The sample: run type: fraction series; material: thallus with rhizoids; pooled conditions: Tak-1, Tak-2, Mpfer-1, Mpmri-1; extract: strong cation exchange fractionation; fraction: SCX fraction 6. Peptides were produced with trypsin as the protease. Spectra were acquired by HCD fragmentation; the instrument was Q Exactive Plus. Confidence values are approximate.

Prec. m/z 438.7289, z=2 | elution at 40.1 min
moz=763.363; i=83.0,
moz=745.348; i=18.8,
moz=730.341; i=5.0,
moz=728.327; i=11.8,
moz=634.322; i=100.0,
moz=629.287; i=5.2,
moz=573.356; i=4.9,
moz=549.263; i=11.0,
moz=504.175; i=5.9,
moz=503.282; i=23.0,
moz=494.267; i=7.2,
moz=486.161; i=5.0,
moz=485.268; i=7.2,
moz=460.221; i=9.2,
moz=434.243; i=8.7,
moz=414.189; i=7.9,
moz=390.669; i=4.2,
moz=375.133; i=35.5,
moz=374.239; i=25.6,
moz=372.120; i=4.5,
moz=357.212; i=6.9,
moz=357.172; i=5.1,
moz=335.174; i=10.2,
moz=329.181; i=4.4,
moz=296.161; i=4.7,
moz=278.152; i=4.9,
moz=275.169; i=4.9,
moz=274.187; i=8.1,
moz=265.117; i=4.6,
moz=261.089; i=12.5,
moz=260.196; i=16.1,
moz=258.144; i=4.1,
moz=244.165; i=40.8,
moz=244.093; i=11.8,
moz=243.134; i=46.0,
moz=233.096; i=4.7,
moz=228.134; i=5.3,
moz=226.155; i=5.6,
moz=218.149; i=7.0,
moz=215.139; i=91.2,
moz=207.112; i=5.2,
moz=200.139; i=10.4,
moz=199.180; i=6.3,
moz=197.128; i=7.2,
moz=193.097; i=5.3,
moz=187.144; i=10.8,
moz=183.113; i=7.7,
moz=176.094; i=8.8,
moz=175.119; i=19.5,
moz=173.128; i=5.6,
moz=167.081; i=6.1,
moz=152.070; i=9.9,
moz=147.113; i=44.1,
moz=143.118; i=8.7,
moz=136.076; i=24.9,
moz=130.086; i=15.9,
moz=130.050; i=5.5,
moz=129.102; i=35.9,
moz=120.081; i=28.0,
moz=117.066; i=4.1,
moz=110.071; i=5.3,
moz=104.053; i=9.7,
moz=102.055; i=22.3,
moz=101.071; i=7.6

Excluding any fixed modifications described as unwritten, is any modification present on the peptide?
No, nothing to report.

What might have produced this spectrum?
IEMENLK (very likely)

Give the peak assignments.
102.055 is Imm-E | 104.053 is Imm-M | 129.102 is y1-H2O | 130.086 is y1-NH3 | 147.113 is y1 | 200.139 is int NL-CO | 215.139 is a2 | 228.134 is int NL | 233.096 is int EM-CO | 243.134 is b2 | 244.093 is int EN | 260.196 is y2 | 261.089 is int EM | 357.212 is y3-NH3 | 374.239 is y3 | 375.133 is int MEN | 485.268 is y4-H2O | 503.282 is y4 | 504.175 is int EMEN | 634.322 is y5 | 730.341 is b6 | 745.348 is y6-H2O | 763.363 is y6

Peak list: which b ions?
b2 and b6.

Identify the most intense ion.
Ion y5 is the peak at m/z 634.322: the last 5 residues (MENLK), charge 1+.

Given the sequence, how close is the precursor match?
We calculate m/z 438.7284, so the error is +1.1 ppm.